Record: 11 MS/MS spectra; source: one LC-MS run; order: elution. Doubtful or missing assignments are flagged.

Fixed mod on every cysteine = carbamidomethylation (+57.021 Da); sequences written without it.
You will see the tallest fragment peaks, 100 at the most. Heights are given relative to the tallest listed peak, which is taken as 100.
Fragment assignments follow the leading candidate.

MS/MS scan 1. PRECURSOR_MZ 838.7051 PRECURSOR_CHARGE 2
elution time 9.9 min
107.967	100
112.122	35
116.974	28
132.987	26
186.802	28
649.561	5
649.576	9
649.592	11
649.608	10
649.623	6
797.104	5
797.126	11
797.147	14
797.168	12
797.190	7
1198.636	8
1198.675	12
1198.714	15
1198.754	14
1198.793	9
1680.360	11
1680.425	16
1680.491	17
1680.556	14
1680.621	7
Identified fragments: none
Peptide call: no reliable match

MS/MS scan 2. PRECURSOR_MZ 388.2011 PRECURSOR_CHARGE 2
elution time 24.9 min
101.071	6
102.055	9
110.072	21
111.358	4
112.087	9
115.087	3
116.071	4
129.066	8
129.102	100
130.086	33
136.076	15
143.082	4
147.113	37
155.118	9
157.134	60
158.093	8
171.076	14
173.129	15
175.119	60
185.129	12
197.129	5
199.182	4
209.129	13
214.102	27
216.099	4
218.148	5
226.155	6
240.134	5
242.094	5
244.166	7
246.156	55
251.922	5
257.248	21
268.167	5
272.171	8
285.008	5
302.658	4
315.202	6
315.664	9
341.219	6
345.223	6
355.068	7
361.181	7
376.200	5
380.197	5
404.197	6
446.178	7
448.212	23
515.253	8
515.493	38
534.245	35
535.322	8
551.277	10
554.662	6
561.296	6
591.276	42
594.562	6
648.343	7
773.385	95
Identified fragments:
157.134: a2+
175.119: y1+
246.156: y2+
591.276: y5+
185.129: b2+
112.087: R-NH3 immonium
102.055: E immonium
158.093: y1-NH3+
361.181: y3+
268.167: b3-H2O+
Peptide call: ALTEDAR
Match probability: 0.40
Not ruled out: none found

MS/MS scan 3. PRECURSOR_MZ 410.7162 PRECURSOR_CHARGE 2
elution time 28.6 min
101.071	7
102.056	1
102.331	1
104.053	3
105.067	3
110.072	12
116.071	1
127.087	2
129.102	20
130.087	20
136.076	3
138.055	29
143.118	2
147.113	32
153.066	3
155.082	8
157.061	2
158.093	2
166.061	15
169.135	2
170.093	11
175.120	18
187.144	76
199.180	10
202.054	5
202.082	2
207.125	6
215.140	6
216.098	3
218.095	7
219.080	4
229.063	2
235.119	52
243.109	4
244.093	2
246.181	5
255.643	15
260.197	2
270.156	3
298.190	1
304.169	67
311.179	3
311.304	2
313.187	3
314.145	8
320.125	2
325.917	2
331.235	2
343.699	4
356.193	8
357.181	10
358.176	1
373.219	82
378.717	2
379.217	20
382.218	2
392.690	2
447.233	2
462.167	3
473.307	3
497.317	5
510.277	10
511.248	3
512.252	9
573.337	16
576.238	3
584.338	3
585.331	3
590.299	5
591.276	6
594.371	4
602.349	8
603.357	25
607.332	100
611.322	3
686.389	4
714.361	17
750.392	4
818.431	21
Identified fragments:
147.113: y1+
129.102: y1-H2O+
130.087: y1-NH3+
602.349: y5+
155.082: b2-CH4SO+
246.181: y2+
219.080: b2+
473.307: y4+
104.053: M immonium
511.248: b5-CH4SO+
462.167: b4+
584.338: y5-H2O+
378.717: p-CH4SO++
320.125: a3+
102.056: E immonium
Peptide call: AM(+15.99)ENLVK
Match probability: 0.85
Not ruled out: none found
PTMs: oxidation on M2 | Formula: C34H61N9O12S

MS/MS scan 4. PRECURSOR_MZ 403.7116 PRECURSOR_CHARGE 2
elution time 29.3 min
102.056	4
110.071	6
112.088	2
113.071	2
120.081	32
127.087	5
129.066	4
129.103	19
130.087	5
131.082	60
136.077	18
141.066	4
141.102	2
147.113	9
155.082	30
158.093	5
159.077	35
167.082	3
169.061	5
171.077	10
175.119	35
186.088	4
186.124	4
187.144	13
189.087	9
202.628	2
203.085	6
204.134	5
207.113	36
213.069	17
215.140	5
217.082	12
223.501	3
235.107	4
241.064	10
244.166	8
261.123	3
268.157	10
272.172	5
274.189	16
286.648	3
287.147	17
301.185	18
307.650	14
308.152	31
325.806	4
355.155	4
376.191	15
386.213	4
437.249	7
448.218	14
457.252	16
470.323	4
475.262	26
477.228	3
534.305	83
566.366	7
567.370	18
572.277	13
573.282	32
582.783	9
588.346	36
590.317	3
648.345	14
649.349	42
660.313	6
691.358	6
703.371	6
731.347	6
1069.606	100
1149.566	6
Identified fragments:
534.305: y4+
131.082: a2+
159.077: b2+
175.119: y1+
136.077: Y immonium
274.189: y2+
648.345: y5+
437.249: y3+
158.093: y1-NH3+
141.066: b2-H2O+
112.088: R-NH3 immonium
Peptide call: SANPYVR
Match probability: 0.85
Not ruled out: none found
PTMs: none | Formula: C35H55N11O11

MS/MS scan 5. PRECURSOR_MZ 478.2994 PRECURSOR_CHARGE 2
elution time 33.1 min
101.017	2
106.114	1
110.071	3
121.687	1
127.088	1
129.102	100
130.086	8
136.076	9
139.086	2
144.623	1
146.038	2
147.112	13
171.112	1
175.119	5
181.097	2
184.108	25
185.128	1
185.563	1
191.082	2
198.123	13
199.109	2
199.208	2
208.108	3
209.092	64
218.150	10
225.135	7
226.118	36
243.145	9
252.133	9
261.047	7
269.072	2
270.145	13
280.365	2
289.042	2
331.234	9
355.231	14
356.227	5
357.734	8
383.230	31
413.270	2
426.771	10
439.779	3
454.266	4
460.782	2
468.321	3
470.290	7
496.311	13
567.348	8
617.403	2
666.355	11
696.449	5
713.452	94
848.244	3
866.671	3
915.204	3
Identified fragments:
129.102: y1-H2O+
713.452: y7+
226.118: b2-NH3+
383.230: int(PTAI)
270.145: int(PTA)
147.112: y1+
496.311: int(PTAII)
218.150: y2+
243.145: b2+
252.133: int(PTA-H2O)
331.234: y3+
130.086: y1-NH3+
567.348: int(PTAIIA)
225.135: b2-H2O+
Peptide call: NKPTAIIAK
Match probability: 0.60
Not ruled out: none found

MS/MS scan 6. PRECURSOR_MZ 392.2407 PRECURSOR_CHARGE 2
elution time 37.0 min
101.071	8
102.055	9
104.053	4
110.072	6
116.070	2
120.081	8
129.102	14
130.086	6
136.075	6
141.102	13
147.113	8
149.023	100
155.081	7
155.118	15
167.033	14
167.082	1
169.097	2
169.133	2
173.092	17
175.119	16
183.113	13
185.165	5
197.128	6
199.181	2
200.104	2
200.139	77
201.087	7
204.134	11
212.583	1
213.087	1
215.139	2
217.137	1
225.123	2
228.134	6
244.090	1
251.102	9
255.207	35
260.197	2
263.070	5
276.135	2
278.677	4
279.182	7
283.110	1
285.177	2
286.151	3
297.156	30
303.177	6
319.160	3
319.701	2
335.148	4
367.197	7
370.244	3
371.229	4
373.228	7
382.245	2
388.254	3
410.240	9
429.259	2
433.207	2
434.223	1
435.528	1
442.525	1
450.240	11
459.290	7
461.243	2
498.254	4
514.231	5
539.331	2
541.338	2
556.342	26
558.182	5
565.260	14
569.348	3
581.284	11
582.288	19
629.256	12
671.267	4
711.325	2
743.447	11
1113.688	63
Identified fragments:
200.139: a2+
556.342: y5+
129.102: y1-H2O+
101.071: Q immonium
147.113: y1+
459.290: y4+
130.086: y1-NH3+
228.134: b2+
278.677: y5++
371.229: y3-NH3+
370.244: y3-H2O+
388.254: y3+
260.197: y2+
Peptide call: NIPAQLK
Match probability: 0.90
Not ruled out: none found
PTMs: none | Formula: C35H62N10O10

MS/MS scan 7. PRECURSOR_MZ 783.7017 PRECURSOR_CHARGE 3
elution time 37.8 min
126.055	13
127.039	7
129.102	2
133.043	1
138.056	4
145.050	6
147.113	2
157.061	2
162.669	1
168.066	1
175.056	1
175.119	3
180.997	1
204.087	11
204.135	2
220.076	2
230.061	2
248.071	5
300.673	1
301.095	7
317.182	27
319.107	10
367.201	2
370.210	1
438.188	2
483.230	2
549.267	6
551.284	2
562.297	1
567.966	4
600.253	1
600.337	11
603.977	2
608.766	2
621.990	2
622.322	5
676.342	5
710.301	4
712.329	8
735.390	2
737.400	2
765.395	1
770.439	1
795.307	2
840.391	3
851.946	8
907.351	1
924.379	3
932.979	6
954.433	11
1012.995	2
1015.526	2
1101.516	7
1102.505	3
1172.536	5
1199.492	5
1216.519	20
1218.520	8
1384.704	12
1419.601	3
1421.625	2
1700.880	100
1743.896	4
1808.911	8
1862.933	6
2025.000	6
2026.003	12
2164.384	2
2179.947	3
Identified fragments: none
Peptide call: not identified

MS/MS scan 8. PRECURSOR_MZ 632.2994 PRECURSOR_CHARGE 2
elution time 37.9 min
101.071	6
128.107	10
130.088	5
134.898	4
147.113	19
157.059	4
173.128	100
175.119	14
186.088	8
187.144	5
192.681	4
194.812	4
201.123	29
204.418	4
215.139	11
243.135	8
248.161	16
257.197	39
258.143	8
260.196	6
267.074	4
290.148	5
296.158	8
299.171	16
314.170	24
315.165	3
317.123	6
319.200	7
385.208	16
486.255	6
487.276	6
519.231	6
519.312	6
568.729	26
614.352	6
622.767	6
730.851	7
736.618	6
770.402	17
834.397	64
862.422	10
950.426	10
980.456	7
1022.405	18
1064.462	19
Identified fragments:
173.128: a2+
834.397: y7+
201.123: b2+
147.113: y1+
770.402: y7-CH4SO+
101.071: Q immonium
260.196: y2+
486.255: y4-NH3+
130.088: y1-NH3+
315.165: b3+
Peptide call: SINDPSM(+15.99)QDLK
Match probability: 0.60
Not ruled out: none found

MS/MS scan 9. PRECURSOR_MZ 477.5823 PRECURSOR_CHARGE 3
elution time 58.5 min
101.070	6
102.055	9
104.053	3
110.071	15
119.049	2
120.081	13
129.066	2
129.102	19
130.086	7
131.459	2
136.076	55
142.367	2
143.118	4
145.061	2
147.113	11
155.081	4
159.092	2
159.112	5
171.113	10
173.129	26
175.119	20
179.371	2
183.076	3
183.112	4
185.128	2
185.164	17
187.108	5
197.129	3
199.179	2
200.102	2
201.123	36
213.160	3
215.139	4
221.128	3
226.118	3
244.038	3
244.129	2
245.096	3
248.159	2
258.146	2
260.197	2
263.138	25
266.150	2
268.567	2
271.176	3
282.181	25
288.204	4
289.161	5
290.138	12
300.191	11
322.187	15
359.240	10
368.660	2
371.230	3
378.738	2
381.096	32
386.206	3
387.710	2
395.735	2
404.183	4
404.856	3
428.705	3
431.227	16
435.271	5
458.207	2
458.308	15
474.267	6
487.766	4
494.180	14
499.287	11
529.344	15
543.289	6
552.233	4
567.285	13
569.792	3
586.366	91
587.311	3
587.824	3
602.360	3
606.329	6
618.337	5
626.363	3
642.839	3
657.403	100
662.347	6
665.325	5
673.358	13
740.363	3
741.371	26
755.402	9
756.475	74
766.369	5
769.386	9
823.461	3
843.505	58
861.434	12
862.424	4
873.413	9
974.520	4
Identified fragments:
136.076: Y immonium
129.102: y1-H2O+
120.081: b2-H2O++
147.113: y1+
499.287: b4+
102.055: E immonium
769.386: y6+
130.086: y1-NH3+
101.070: Q immonium
606.329: y5+
474.267: y4-H2O+
662.347: b5+
386.206: b3+
104.053: M immonium
248.159: y2+
Peptide call: KQELYYNMLTK
Match probability: 0.50
Not ruled out: none found

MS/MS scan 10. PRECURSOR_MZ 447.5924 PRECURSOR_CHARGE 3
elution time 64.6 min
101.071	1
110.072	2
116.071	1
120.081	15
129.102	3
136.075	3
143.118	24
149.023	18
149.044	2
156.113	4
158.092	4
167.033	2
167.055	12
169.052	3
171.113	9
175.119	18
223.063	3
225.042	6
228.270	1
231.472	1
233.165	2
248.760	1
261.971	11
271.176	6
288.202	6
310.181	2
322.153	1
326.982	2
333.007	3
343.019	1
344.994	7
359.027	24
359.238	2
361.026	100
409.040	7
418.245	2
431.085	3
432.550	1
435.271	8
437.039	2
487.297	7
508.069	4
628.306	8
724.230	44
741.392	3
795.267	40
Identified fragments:
175.119: y1+
628.306: b5+
487.297: y4+
288.202: y2+
271.176: y2-NH3+
158.092: y1-NH3+
741.392: b6+
359.238: y3+
101.071: Q immonium
Peptide call: LNREDLLQALR
Match probability: 0.90
Not ruled out: none found
PTMs: none | Formula: C57H101N19O18

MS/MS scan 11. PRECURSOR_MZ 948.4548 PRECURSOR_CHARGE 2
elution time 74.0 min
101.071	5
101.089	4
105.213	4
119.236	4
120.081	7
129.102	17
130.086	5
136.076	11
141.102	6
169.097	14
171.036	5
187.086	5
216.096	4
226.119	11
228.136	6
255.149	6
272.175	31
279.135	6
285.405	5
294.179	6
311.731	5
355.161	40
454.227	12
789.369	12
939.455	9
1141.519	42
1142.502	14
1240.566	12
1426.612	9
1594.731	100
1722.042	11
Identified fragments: none
Peptide call: unassigned

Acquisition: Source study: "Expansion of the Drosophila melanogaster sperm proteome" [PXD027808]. Organism of origin: Drosophila melanogaster. Recorded for this sample: strain: w1118; material: sperm from seminal vesicles; time: 7 days old; medium: cornmeal medium. Digest: trypsin. Mass spectrometer: Q Exactive.